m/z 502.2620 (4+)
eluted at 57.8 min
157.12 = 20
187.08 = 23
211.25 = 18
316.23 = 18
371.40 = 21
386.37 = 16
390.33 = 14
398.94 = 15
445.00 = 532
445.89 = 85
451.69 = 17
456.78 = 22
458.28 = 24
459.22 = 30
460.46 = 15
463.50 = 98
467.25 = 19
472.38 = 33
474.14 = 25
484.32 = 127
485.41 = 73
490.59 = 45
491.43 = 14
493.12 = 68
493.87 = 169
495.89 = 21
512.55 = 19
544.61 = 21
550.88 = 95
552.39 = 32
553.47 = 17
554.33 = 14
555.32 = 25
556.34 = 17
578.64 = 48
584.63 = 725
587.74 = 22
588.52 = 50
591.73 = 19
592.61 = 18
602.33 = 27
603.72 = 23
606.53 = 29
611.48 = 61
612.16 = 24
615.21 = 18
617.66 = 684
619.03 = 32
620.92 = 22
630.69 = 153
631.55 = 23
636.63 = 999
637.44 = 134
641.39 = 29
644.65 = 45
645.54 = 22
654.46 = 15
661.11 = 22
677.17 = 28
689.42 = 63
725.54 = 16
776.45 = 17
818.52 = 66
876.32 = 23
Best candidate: VGVTDNTHTTAIAAVEAAHK - 0.99
Mods: none
Mass error: -2.0 ppm
Bonds covered: 8 of 19
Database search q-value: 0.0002
Neutral mass: 2005.019 Da
Peak identities:
mz,ion
463.50,b9^2+
472.38,b5
550.88,y16^3+
555.32,y5
584.63,y17^3+
617.66,y18^3+
630.69,y19-H2O^3+ or y19-NH3^3+
636.63,y19^3+
641.39,b13^2+

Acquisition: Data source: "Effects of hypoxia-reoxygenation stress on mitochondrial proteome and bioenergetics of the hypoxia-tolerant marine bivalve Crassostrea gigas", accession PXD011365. Sample organism: Magallana gigas. The sample: material: gill mitochondria; extract: phosphoprotein-enriched mitochondrial proteins. Proteolysis was carried out with trypsin. The fragments were produced by CID. The fragment scans are low resolution (about ±0.5 m/z).